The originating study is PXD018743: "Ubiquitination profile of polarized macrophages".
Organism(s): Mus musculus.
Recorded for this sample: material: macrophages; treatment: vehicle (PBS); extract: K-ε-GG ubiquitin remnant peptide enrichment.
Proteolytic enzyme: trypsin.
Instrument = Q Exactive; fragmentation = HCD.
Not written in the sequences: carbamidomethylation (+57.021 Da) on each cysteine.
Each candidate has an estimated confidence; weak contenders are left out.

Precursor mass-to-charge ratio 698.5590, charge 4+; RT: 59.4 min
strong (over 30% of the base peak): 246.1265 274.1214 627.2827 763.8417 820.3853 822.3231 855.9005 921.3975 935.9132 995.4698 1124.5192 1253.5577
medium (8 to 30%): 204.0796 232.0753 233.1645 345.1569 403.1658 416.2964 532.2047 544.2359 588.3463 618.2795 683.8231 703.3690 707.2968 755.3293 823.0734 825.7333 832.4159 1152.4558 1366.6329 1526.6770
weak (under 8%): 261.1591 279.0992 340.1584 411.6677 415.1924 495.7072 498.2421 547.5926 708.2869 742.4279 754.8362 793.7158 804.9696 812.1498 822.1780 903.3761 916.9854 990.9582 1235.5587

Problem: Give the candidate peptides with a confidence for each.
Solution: K[+114.0429]GDEYDVCAICLEEYEDGDKLR
Assignment confidence: 99%

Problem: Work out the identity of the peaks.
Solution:
ion	m/z
y12^2	763.8417
b6	822.3231
y10	1253.5577
b7	921.3975
y14^2	855.9005
y8	995.4698
y13^2	820.3853
internal IC-CO	246.1265
y15^2	935.9132
y10^2	627.2827
internal IC	274.1214
y9	1124.5192
y5	588.3463
internal CA	232.0753
y7	832.4159
internal CAI	345.1569
b9	1152.4558
y6	703.3690
y10-H2O^2	618.2795
b4	544.2359
y12	1526.6770
y11^2	683.8231
y11	1366.6329
internal CA-CO	204.0796
b5	707.2968
y12-NH3^2	755.3293
y3	416.2964
internal CLE	403.1658
b8-H2O^2	532.2047
y10-H2O	1235.5587
y12-H2O^2	754.8362
b7-H2O	903.3761
b3	415.1924
y8^2	498.2421
b6^2	411.6677

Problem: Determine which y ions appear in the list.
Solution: y3, y5, y6, y7, y8, y9, y10, y11, y12, y13, y14 and y15.

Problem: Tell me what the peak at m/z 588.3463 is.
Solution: m/z 588.3463 is identified as y5, representing the last 5 residues (GDKLR), charge 1+.

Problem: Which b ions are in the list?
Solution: b3, b4, b5, b6, b7 and b9.

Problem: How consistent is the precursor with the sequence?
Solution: Computed m/z 698.5601, giving -1.6 ppm error.